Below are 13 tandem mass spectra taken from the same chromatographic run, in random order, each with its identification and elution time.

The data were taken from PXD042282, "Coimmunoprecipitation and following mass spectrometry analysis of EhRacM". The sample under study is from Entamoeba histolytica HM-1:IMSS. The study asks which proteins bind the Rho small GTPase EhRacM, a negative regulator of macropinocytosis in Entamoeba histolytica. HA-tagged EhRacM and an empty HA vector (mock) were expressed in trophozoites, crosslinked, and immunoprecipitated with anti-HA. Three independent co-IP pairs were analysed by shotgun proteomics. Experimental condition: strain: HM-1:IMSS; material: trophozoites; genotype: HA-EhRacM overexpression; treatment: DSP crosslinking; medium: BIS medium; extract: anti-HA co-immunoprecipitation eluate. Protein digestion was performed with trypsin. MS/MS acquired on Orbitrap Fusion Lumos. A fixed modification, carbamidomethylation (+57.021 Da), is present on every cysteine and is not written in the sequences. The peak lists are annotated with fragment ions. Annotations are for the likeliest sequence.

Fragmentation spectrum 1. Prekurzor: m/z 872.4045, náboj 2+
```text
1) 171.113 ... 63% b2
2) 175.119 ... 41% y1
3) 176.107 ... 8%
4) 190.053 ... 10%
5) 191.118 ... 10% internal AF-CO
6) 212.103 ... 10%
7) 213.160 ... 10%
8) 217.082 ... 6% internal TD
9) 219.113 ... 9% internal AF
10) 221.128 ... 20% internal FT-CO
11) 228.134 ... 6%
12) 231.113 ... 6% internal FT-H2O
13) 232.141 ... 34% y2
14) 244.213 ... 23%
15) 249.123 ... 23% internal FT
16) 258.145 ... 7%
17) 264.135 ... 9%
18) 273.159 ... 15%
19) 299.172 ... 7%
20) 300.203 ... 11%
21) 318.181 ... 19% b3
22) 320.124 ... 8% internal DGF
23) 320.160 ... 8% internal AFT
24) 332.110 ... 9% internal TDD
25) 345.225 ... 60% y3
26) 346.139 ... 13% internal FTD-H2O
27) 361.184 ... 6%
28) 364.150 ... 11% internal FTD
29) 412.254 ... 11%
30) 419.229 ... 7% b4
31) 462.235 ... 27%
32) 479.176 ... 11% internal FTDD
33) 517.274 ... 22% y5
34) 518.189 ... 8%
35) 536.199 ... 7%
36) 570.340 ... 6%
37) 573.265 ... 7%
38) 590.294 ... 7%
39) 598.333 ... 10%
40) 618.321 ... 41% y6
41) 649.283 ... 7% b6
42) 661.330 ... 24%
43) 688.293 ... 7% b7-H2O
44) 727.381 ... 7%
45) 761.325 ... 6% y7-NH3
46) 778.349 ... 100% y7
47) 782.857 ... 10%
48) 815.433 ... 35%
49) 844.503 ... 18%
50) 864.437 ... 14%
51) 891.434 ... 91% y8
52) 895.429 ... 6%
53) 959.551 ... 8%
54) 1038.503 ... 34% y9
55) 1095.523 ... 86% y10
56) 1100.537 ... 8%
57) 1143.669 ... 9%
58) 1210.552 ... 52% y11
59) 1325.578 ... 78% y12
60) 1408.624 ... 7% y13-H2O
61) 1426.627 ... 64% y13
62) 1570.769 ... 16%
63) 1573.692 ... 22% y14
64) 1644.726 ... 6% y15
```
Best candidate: VAFTDDGFLCTGDIGR, confident, 99%
RT: 71.5 min

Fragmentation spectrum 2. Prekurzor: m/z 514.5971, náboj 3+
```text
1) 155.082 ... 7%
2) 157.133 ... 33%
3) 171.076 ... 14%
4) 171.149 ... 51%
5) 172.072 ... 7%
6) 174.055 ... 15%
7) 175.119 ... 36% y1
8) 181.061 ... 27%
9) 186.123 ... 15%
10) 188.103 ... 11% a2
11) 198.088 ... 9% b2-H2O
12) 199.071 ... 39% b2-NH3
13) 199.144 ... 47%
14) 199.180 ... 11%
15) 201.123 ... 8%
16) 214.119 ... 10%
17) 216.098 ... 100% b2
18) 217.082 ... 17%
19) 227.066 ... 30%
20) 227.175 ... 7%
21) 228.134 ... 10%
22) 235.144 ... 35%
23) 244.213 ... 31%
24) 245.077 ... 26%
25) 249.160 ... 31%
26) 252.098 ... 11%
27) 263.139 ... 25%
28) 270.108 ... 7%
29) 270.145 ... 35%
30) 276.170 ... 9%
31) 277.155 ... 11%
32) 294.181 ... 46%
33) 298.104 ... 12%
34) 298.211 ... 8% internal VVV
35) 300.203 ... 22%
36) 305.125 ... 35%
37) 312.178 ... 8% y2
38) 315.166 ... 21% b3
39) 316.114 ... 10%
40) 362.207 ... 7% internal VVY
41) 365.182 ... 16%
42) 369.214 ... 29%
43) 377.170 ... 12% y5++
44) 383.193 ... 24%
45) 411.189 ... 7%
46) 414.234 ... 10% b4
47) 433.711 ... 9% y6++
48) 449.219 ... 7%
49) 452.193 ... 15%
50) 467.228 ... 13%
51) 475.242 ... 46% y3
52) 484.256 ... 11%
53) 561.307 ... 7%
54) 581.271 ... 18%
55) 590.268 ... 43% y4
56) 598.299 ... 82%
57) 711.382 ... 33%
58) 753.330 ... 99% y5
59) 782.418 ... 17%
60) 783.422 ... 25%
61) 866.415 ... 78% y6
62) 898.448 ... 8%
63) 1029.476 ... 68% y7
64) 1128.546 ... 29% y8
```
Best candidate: TNVVVYLYDYHR, confident, 99%
RT: 64.8 min

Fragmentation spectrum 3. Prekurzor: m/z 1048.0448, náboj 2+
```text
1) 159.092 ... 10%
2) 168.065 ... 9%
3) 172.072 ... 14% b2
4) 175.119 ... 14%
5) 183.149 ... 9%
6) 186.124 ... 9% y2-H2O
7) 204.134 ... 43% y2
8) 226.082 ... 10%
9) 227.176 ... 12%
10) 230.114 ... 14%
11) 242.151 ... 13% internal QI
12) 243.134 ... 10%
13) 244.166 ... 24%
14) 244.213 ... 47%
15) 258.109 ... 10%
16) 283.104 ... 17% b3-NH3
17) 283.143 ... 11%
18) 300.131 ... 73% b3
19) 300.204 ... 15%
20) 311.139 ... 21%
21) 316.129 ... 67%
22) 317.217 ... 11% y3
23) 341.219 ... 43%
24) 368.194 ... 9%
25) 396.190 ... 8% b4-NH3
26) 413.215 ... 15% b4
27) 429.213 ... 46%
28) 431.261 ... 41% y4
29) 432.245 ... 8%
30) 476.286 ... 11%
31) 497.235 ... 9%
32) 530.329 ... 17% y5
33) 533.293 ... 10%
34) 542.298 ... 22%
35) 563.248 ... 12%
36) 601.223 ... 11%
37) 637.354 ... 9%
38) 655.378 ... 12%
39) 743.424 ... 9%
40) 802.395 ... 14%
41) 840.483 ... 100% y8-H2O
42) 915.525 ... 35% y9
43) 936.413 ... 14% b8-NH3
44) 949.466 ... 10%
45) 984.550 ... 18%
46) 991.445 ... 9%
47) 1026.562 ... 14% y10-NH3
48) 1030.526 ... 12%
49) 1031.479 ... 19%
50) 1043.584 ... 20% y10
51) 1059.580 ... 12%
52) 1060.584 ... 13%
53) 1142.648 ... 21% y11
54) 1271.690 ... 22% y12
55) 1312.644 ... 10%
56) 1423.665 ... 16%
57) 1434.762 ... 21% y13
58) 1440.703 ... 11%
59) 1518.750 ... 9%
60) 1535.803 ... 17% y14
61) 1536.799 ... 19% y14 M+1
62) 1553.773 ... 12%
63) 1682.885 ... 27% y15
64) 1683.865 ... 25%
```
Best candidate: GNQIFTYEVQGTNLVNLGK, confident, 99%
RT: 73.6 min

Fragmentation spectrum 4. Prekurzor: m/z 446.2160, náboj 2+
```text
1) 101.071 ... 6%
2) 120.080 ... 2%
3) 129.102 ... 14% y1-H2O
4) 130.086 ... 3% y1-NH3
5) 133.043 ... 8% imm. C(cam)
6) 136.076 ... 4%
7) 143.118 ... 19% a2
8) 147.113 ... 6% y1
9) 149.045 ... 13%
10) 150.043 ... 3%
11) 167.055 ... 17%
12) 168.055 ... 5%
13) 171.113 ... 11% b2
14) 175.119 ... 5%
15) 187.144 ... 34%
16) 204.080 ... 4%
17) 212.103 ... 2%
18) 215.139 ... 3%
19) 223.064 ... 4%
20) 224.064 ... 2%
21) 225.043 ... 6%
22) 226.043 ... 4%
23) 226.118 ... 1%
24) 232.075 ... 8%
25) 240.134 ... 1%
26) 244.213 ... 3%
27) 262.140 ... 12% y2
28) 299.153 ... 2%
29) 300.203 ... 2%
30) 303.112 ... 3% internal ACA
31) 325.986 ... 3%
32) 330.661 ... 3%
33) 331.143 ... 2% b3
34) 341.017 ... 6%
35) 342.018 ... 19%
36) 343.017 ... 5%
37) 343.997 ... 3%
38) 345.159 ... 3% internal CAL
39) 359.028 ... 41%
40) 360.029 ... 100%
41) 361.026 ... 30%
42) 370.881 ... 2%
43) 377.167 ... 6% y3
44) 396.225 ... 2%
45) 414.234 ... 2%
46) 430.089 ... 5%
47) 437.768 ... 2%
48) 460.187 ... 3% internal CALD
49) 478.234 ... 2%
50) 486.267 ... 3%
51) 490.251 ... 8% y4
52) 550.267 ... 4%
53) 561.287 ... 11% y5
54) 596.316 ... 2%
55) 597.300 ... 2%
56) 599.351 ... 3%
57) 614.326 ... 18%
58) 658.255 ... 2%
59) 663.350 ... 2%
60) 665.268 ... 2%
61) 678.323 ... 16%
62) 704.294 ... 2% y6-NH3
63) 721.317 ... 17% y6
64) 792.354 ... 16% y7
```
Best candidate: VACALDDK, confident, 99%
RT: 25.9 min

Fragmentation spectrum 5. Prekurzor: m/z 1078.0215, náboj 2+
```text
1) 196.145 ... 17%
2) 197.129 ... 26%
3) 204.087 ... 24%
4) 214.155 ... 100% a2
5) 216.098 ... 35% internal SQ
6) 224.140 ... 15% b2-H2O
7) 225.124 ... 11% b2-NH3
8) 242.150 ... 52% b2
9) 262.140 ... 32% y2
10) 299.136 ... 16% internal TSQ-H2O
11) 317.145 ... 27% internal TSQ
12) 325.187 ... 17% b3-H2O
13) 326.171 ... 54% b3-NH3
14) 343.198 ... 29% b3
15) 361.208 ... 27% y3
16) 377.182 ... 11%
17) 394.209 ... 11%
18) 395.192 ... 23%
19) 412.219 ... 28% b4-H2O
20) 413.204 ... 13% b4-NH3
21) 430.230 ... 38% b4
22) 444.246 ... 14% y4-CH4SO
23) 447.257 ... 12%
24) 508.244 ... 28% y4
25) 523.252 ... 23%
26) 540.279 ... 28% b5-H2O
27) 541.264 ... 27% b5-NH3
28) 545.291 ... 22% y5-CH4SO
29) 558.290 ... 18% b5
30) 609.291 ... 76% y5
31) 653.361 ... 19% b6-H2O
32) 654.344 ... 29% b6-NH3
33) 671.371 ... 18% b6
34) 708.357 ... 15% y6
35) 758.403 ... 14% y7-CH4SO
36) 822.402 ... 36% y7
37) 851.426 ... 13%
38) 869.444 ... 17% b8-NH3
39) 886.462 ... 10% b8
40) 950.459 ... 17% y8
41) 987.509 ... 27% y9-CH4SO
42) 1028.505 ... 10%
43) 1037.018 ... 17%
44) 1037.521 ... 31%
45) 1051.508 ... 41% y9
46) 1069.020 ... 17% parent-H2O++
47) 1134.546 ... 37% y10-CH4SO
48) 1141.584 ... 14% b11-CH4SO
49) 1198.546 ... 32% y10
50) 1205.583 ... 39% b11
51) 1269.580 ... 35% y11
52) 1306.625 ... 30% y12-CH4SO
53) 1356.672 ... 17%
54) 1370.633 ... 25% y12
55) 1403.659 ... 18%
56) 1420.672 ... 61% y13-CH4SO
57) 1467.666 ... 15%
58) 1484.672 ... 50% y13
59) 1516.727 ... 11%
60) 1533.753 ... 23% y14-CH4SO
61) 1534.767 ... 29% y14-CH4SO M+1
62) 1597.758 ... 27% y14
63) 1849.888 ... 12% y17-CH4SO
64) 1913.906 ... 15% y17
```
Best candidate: QITSQLNTAM[Oxidation]TQNVTM[Oxidation]VDK, confident, 99%
RT: 47.8 min

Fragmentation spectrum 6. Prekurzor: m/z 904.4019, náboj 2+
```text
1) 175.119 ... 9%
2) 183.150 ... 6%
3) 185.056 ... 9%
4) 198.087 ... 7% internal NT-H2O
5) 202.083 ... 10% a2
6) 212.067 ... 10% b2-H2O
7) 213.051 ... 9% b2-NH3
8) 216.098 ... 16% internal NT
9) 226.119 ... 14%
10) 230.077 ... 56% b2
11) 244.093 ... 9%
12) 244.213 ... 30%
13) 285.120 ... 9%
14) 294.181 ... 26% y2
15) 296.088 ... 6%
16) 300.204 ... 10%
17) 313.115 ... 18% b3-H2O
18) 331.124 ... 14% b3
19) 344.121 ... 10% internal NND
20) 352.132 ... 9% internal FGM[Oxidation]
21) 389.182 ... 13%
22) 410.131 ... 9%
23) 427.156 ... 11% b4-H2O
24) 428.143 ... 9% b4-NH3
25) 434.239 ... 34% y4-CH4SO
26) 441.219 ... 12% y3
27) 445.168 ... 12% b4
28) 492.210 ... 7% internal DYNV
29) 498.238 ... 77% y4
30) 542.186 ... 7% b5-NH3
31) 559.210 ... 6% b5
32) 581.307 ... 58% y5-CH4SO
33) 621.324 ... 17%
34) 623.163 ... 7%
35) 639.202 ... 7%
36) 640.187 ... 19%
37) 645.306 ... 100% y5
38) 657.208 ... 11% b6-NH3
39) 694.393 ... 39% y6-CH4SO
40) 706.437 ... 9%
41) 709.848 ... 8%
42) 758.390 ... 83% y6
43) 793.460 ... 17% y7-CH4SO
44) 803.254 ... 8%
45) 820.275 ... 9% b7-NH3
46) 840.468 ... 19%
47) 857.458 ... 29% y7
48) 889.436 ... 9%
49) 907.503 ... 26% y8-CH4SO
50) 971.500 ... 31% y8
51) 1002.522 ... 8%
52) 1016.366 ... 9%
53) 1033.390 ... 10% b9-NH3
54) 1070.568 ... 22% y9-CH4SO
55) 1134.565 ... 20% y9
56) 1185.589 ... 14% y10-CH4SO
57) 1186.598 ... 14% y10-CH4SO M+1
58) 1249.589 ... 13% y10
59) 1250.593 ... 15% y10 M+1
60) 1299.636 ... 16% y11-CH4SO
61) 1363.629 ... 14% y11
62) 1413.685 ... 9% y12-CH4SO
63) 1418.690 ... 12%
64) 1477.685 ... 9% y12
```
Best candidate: DNTNNDYNVIFGM[Oxidation]FK, confident, 99%
RT: 75.4 min

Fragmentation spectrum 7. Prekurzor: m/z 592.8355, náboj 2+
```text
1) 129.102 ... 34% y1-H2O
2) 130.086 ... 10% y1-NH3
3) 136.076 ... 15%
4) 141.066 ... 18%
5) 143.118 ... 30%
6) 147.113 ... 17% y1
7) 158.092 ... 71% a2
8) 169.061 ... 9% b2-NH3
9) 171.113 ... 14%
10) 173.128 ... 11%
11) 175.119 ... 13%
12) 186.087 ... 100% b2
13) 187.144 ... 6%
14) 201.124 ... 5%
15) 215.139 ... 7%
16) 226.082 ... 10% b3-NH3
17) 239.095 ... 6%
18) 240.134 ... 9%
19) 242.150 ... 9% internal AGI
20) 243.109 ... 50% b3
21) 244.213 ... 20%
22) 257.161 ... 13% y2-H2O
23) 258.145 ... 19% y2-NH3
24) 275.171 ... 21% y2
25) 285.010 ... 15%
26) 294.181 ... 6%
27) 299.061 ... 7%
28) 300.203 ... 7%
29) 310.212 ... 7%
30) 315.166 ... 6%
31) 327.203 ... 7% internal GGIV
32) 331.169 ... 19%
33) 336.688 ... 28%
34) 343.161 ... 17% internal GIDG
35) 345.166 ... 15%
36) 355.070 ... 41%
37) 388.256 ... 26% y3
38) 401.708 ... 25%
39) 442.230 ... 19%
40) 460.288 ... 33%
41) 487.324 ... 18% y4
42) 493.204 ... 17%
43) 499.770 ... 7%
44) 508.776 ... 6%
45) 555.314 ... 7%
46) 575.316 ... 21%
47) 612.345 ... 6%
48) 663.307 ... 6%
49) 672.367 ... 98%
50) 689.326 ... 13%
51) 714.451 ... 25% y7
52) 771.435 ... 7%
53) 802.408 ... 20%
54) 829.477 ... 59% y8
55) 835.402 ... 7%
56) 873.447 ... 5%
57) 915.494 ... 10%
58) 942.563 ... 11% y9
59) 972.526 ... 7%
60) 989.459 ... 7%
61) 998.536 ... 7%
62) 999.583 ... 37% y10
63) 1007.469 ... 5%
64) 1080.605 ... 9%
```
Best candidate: NAGIDGGIVIQK, confident, 99%
RT: 49.5 min

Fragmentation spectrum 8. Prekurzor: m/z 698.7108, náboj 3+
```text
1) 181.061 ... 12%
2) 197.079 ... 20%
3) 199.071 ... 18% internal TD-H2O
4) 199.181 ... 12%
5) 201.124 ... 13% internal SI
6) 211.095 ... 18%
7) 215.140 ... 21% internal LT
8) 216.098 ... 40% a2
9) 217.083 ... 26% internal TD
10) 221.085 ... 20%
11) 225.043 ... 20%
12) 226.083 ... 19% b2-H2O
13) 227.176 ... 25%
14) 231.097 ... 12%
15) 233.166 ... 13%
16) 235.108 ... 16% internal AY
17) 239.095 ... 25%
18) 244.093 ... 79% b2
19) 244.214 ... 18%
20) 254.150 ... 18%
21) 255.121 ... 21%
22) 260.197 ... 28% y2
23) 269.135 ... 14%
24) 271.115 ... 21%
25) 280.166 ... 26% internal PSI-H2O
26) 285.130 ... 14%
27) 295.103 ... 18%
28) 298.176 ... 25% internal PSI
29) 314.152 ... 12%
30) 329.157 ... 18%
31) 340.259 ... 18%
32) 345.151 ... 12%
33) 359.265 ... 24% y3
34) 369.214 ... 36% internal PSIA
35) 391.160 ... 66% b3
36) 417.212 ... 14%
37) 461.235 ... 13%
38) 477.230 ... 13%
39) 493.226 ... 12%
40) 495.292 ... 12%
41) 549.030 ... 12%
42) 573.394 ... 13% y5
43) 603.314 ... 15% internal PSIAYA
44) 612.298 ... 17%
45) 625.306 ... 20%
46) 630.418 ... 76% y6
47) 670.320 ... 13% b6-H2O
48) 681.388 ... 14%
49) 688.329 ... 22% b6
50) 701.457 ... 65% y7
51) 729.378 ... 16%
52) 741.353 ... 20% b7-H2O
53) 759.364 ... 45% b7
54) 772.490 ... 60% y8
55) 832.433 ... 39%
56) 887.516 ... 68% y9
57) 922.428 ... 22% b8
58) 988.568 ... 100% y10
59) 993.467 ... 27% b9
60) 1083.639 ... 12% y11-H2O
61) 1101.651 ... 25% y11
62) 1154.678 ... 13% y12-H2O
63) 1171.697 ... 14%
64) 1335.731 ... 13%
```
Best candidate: NEFPSIAYALTDAAGTLVIK, confident, 99%
RT: 89.5 min

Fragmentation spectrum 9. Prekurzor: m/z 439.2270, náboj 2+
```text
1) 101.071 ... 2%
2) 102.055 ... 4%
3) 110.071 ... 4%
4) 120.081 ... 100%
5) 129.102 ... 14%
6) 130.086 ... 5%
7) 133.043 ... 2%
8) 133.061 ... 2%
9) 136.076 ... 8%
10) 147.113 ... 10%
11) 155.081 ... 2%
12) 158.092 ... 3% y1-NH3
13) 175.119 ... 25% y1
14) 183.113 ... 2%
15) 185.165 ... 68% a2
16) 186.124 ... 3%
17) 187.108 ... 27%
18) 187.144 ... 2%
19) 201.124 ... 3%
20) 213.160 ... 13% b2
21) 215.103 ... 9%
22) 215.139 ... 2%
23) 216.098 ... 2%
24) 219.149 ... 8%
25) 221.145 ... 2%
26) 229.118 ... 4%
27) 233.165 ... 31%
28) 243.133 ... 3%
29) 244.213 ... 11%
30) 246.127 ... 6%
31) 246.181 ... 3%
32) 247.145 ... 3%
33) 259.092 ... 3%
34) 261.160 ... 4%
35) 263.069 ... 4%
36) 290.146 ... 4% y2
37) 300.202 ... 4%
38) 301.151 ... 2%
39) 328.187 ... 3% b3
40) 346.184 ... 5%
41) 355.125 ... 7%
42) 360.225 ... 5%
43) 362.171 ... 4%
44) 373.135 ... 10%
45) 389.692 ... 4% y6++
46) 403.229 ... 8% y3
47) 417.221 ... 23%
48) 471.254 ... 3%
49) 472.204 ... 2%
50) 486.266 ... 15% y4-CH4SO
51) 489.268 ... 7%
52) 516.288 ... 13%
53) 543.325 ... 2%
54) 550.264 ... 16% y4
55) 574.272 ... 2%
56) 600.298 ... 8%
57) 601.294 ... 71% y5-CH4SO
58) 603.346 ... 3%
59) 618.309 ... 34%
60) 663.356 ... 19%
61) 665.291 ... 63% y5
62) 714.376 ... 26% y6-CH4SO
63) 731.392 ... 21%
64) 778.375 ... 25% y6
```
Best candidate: VLDM[Oxidation]LDR, confident, 99%
RT: 37.8 min

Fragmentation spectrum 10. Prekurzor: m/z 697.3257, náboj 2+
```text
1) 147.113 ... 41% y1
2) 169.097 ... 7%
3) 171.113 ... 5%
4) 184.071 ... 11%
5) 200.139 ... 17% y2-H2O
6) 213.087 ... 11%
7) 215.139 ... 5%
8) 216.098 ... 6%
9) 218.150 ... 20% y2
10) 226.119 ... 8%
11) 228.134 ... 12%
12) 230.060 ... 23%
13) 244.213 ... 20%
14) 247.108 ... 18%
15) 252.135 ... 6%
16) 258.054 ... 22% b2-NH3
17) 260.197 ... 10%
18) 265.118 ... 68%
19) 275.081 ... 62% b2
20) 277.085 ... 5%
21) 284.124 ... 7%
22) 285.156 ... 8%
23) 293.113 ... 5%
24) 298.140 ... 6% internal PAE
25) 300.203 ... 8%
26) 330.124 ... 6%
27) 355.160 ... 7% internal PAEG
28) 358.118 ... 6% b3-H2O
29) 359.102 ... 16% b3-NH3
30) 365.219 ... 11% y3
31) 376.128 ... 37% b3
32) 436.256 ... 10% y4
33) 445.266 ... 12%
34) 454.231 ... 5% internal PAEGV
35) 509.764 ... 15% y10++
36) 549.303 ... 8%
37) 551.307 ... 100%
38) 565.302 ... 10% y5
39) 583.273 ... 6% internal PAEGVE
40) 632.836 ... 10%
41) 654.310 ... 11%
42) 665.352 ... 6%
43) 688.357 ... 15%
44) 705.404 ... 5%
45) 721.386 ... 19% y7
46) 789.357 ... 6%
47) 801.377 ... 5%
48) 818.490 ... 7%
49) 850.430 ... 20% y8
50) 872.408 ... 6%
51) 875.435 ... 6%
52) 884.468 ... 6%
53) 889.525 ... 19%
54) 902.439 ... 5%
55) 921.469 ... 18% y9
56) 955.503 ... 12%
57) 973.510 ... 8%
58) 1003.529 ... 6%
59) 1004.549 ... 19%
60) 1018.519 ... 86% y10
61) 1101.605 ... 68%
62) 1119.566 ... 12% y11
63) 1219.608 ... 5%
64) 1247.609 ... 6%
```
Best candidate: CNTPAEGVEAFAK, confident, 99%
RT: 52.1 min

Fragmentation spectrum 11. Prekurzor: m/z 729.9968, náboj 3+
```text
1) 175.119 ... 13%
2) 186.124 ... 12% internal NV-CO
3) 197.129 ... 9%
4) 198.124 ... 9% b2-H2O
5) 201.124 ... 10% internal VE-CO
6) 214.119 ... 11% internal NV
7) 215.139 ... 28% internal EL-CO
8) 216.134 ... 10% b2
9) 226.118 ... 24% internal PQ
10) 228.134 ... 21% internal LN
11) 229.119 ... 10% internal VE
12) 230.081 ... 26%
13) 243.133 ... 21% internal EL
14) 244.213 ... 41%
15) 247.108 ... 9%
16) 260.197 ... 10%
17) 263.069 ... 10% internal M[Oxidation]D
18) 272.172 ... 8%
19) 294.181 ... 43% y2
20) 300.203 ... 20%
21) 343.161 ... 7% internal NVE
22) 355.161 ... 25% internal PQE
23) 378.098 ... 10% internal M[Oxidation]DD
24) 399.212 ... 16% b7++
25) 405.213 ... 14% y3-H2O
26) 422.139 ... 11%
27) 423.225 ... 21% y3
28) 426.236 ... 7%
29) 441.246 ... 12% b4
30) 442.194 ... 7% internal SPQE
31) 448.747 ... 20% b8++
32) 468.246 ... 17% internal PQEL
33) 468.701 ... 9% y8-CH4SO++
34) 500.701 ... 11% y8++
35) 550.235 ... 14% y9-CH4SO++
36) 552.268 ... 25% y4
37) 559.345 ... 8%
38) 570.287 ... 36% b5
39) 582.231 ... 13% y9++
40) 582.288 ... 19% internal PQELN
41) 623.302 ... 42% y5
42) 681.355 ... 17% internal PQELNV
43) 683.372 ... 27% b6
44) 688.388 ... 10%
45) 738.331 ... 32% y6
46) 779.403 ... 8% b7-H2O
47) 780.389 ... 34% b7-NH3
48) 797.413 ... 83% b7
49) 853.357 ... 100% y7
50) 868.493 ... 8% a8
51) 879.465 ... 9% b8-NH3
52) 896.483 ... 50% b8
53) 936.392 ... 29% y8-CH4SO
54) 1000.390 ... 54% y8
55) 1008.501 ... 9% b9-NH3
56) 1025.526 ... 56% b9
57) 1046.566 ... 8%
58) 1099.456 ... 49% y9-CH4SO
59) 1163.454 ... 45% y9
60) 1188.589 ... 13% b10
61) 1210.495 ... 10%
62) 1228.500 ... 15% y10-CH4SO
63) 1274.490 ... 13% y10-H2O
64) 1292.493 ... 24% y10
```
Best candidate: KSPQELNVEYM[Oxidation]DDAEEFK, confident, 99%
RT: 54.4 min

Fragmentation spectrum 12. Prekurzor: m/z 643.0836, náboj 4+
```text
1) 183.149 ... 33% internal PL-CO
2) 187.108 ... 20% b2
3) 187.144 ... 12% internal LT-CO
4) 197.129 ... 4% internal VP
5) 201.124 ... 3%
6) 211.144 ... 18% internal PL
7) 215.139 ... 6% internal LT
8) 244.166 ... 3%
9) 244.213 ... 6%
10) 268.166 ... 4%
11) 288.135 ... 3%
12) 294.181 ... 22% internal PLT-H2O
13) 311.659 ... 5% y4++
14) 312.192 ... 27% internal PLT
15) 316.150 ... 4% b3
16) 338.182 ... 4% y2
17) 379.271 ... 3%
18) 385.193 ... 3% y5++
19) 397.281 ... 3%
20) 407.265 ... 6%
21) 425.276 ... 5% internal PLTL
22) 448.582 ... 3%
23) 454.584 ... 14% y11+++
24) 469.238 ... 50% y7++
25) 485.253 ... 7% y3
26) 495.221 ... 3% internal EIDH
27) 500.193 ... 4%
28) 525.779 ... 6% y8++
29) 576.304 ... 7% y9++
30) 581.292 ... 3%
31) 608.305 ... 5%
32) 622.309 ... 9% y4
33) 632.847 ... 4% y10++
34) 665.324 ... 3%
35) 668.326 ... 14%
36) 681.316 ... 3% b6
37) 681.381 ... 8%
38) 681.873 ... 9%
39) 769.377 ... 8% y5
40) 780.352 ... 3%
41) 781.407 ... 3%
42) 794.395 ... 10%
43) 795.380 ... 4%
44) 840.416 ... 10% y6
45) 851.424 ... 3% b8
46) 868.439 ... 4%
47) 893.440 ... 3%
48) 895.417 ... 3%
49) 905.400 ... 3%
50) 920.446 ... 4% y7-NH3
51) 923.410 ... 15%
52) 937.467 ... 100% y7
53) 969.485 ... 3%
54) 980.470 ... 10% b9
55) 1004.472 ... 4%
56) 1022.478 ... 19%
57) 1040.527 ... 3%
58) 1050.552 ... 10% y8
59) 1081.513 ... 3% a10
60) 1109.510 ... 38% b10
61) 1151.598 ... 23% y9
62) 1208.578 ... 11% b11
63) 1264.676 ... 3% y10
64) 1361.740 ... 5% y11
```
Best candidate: SVEIDHLGEEVPLTLPAFHFYR, confident, 99%
RT: 81.9 min

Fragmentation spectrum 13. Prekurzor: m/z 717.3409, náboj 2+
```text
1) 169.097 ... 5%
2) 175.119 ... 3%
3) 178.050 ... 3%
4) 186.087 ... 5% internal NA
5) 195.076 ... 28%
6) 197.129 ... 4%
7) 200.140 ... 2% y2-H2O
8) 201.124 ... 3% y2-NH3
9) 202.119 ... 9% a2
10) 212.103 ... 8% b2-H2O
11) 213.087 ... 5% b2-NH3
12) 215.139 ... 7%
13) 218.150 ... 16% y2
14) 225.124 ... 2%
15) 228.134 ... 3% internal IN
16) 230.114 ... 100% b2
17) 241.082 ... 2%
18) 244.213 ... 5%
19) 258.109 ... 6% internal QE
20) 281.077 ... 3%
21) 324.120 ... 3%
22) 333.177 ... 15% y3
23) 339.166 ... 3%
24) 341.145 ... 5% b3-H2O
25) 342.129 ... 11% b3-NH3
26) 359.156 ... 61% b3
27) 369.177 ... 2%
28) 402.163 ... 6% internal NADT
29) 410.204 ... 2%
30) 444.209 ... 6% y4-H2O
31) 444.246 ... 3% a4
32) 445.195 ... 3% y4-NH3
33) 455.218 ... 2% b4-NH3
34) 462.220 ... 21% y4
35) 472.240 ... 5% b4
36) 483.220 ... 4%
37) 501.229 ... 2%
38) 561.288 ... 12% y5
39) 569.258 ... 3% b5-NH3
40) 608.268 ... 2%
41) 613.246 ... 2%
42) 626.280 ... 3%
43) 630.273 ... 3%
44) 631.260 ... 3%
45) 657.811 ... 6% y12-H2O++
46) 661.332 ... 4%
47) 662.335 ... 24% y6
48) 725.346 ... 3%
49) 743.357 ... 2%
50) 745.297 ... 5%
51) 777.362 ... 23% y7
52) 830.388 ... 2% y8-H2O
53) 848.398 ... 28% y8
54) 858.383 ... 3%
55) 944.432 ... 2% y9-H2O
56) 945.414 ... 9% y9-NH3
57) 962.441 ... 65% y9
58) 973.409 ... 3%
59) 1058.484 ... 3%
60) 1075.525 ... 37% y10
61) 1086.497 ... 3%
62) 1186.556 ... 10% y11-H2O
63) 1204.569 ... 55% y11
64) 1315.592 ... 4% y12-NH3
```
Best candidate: TQEINADTVEDAK, confident, 99%
RT: 40.0 min